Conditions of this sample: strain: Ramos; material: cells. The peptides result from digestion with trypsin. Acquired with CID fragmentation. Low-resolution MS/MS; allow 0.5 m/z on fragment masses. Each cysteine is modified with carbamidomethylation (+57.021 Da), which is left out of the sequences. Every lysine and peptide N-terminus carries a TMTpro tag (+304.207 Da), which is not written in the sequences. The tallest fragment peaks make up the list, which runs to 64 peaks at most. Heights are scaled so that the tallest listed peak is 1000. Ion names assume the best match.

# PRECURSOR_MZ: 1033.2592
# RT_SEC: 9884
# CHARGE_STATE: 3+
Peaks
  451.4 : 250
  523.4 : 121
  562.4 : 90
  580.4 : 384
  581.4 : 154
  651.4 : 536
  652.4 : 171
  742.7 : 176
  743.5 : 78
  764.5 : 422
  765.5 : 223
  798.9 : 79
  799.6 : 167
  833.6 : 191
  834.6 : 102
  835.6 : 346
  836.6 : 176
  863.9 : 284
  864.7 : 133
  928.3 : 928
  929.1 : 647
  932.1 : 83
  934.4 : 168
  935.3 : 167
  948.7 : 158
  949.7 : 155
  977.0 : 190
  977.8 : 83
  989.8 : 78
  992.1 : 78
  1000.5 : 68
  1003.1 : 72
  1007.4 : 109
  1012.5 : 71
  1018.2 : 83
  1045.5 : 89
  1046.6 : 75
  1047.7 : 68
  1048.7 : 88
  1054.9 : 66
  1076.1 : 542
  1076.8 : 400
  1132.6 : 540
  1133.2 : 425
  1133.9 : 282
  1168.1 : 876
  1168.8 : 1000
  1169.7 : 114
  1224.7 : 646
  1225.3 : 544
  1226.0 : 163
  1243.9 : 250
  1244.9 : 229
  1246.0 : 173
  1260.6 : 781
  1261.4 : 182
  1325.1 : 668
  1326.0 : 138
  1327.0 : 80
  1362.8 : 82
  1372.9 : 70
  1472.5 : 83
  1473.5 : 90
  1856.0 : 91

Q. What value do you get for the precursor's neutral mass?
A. 3096.756 Da, from (m/z − 1.00728) × 3.

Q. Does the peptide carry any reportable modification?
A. Negative.

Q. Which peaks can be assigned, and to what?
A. 451.4 y1 +K; 580.4 y2 +E; 651.4 y3 +A; 764.5 y4 +L; 835.6 y5 +A; 948.7 y6 +L; 1243.9 y9 +PVV; 1372.9 y10 +E; 1133.2 y18²⁺; 562.4 b2 +AW; 833.6 b4 +RD; 1045.5 b6 +PD; 523.4 b6²⁺; 928.3 b13²⁺; 1132.6 b17²⁺; 1168.1 b18²⁺ +A; 1224.7 b19²⁺ +L; 742.7 b10²⁺ or y11-H2O²⁺; 581.4 y2+i; 652.4 y3+i; 765.5 y4+i; 834.6 b4+i; 836.6 y5+i; 1046.6 b6+i; 1244.9 y9+i

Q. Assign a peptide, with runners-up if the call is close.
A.
* AWRDPDEPVLLEEPVVLALAEK (confidence 0.99)

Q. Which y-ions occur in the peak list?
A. y1, y2, y3, y4, y5, y6, y9, y10 and y18.

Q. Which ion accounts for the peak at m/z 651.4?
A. The ion at m/z 651.4 is y3, corresponding to the last 3 residues (AEK), charge 1+.